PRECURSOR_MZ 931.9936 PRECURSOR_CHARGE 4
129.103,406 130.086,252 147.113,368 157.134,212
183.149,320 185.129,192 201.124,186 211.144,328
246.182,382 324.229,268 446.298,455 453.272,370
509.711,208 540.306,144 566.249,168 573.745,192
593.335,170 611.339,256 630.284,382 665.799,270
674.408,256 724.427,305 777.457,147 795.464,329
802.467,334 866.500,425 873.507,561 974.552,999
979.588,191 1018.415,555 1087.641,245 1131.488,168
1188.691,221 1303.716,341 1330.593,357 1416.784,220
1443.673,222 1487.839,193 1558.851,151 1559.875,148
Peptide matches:
1) AIKDEC[Carbamidomethyl]DADLAGALPILESALAALDTLTAQDITVVK (99%)
Chemical formula: C162H274N40O57S; Mass error: -1.1 ppm; Backbone bonds with an ion: 19 of 35; Source protein: Dynein axonemal heavy chain 7 (DNAH7, Q8WXX0); Organism: Homo sapiens; Observed mass: 3723.945 Da
Fragment assignments:
147.113: y1
246.182: y2
446.298: y4
674.408: y6
802.467: y7
873.507: y8
974.552: y9
1087.641: y10
1188.691: y11
1303.716: y12
1416.784: y13
1487.839: y14
1558.851: y15
185.129: b2
1018.415: b9
509.711: b9++
1131.488: b10
566.249: b10++
630.284: b12++
1330.593: b13
665.799: b13++
1443.673: b14
129.103: y1-H2O
130.086: y1-NH3
157.134: a2
183.149: internal LP-CO
201.124: internal TV
211.144: internal LP
324.229: internal LPI
453.272: internal PILE
540.306: internal PILES
611.339: internal PILESA

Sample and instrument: Material from Homo sapiens was analysed. Conditions of this sample: material: ejaculated spermatozoa. The sample was digested using trypsin. The fragments were produced by HCD.